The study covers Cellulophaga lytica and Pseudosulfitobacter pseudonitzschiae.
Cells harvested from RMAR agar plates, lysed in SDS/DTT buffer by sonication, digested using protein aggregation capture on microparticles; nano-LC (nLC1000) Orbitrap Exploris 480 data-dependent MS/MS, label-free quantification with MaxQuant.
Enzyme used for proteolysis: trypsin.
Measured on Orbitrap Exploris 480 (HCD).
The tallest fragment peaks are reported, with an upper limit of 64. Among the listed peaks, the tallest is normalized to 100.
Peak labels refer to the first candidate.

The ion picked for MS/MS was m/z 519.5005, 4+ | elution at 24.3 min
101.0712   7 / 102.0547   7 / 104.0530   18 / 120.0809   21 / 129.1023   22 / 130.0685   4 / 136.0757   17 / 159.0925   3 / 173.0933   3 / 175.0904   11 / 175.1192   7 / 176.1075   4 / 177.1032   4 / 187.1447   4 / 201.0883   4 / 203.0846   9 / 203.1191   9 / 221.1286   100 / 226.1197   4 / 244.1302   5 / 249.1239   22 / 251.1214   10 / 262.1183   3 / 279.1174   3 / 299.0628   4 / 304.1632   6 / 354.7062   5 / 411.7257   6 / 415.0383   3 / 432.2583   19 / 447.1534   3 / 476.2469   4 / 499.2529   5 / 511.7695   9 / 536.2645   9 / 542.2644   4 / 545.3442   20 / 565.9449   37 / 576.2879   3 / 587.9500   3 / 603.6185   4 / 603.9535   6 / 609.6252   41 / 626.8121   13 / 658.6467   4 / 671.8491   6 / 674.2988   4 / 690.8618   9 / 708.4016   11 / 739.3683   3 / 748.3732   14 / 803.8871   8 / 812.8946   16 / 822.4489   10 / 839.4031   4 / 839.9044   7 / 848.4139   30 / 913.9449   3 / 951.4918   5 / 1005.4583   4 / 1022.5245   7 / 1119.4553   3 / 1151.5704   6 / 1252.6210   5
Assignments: {"175.1192": "y1", "304.1632": "y2", "432.2583": "y3", "545.3442": "y4", "708.4016": "y5", "354.7062": "y5^2", "822.4489": "y6", "411.7257": "y6^2", "951.4918": "y7", "476.2469": "y7^2", "1022.5245": "y8", "511.7695": "y8^2", "1151.5704": "y9", "576.2879": "y9^2", "1252.6210": "y10", "626.8121": "y10^2", "690.8618": "y11^2", "748.3732": "y12^2", "499.2529": "y12^3", "812.8946": "y13^2", "542.2644": "y13^3", "848.4139": "y14^2", "565.9449": "y14^3", "913.9449": "y15^2", "609.6252": "y15^3", "658.6467": "y16^3", "249.1239": "b2", "739.3683": "y12-H2O^2", "803.8871": "y13-H2O^2", "839.4031": "y14-H2O^2", "839.9044": "y14-NH3^2", "221.1286": "a2", "173.0933": "internal AE-CO", "175.0904": "internal MA-CO", "201.0883": "internal AE", "203.0846": "internal MA", "244.1302": "internal DK", "251.1214": "internal FM-CO", "279.1174": "internal FM", "447.1534": "internal MAED", "102.0547": "immonium E", "104.0530": "immonium M", "120.0809": "immonium F", "136.0757": "immonium Y"}
Candidate: TFMAEDKTEAENYIKER
Conf.: 99%
Modifications: none; Formula: C89H139N23O32S; Calculated mass: 2073.9677 Da; Intensity explained: 84%; Cleavages seen: 16 of 16; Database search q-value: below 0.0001; Protein match: Redoxin domain protein (Celly_2267, F0RG96); Species: Cellulophaga lytica